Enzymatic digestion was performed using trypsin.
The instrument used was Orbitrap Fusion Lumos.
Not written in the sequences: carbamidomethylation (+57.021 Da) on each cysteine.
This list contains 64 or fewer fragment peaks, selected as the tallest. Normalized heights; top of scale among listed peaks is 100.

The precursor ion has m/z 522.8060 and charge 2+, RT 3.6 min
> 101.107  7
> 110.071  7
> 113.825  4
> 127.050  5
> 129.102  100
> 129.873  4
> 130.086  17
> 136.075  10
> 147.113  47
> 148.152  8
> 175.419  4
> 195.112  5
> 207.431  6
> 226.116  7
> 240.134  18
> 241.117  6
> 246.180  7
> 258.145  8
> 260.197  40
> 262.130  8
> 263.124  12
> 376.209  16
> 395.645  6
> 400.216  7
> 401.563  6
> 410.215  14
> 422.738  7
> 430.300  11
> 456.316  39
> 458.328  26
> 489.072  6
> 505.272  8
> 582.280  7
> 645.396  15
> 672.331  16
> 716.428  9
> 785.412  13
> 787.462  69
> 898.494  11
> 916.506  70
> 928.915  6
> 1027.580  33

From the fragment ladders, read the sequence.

The precursor m/z of 522.8060 at charge 2+ translates to a neutral mass of 1043.597 Da.

From a start of water plus a proton (19.018), the y ions read from the C-terminal end:
y1 147.113: +128.095 = K
y2 260.197: +113.084 = L/I
y4 430.300: +170.103 = a gap (could be A + V, or G + L/I, in either order)
y6 645.396: +215.096 = a gap (could be N + T, or Q + S, in either order)
y7 716.428: +71.032 = A
y8 787.462: +71.034 = A
y9 916.506: +129.044 = E
From the last y ion to the whole peptide (MH+): 128.10 = K

b fragments, read from the N-terminus, starting with one proton (1.007):
b2 258.145: +257.138 = a gap (could be E + K, or R + T, in either order)
b4 400.216: +142.071 = a gap consistent with A + A
b 672.331: +272.115 = a gap of unknown composition
b 785.412: +113.081 = L/I
b 898.494: +113.082 = L/I
From: last b ion; to: whole peptide (MH+ - H2O); difference: 128.10 = K

Given the precursor mass, the b ion at 672.331 and the y ion at 430.300 break bonds that are 57.02 apart: G

That gives KEAA<gap 215.096>GLLK; these steps do not settle the rest. Leu and Ile weigh the same, so both are written L.

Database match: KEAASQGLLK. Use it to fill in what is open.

Gap 215.096 -> SQ (215.091)
Its calculated mass is 1043.598 Da, and the precursor gives 1043.597.

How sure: confident, 99%
Fragment ions:
- y1+, 147.113
- y2+, 260.197
- y4+, 430.300
- y6+, 645.396
- y7+, 716.428
- y8+, 787.462
- y9+, 916.506
- b2+, 258.145
- b4+, 400.216
- b7+, 672.331
- b8+, 785.412
- b9+, 898.494
- y1-H2O+, 129.102
- y1-NH3+, 130.086
- b2-H2O+, 240.134
- b2-NH3+, 241.117
- a1+, 101.107